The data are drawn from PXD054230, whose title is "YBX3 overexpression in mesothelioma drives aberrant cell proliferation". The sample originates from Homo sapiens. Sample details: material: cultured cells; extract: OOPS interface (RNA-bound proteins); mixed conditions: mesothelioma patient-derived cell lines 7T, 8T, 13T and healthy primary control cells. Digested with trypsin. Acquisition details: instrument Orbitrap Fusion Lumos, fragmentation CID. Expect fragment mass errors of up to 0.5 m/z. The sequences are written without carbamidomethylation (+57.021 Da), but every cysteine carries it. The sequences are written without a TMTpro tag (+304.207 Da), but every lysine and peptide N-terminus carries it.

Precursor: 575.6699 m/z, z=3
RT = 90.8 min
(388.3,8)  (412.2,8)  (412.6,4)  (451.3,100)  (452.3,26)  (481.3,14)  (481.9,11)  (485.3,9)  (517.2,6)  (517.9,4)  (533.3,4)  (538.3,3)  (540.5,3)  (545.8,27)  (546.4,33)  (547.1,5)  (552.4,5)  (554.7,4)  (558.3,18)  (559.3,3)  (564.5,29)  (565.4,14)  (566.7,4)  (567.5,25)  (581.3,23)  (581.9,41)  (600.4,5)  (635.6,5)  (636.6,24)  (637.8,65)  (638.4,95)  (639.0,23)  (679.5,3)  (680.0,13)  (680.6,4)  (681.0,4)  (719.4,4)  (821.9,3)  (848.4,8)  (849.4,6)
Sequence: unknown